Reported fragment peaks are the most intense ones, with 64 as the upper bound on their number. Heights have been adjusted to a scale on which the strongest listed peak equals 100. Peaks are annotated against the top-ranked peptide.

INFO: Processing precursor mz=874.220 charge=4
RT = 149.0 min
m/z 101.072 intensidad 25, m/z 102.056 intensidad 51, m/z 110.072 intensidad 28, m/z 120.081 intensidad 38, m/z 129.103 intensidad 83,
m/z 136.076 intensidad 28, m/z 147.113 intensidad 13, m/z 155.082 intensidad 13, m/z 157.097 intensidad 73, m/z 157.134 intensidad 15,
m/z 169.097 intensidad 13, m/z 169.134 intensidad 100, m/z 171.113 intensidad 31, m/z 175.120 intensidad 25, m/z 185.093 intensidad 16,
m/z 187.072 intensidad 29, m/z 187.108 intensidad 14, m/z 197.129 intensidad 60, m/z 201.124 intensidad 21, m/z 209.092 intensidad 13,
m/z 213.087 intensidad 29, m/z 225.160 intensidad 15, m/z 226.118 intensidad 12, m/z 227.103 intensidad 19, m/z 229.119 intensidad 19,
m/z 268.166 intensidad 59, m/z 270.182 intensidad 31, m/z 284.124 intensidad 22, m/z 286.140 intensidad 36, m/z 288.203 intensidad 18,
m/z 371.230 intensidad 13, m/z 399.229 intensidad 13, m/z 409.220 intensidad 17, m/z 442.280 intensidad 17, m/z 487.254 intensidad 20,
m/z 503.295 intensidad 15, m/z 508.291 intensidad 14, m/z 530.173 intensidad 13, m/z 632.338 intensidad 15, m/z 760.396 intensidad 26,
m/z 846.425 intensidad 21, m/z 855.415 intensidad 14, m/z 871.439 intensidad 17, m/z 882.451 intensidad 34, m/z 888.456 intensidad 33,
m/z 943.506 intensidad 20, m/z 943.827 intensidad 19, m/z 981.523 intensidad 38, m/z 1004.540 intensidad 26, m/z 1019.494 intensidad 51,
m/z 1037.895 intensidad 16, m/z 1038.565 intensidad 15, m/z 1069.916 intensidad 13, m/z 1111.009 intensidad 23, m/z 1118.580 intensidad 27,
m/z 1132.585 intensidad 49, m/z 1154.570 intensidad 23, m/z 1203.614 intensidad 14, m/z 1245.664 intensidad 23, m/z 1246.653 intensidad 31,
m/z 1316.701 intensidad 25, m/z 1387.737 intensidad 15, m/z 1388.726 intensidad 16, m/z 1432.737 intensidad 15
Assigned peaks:
129.103,a2+
157.097,b2+
268.166,int PVA
1019.494,y8+
102.056,immonium E
1132.585,y9+
286.140,b3+
882.451,b9+
888.456,y7+
1004.540,y26+++
760.396,y6+
1316.701,y11+
101.072,immonium Q
1245.664,y10+
284.124,int GEP
201.124,y2-NH3+
1387.737,y12+
503.295,y4+
632.338,y5+
1069.916,y28+++
147.113,y1+
371.230,int VALS
Leading candidate: VGEPVALSEEERLKLAQQQAALLMQQEERAK via the M+1 peak, probable
Mods: none; Molecular formula: C149H254N44O50S; Theoretical neutral mass: 3491.8406 Da; Intensity explained: 43%; Bonds covered: 14 of 30; From protein: Splicing factor 3B subunit 2 (SF3B2, Q13435); Taxon: Homo sapiens; Precursor neutral mass: 3492.851 Da (M+1 peak); Residues whose order the peaks leave open: V1-G2, P4-V5, A6-E9, E10-Q19, E28-A30

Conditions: Derived from Homo sapiens. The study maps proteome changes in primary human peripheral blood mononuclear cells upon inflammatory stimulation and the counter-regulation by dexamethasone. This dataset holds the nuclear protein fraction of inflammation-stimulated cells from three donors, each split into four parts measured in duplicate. The enzyme used for digestion was trypsin. The experiment used HCD for fragmentation.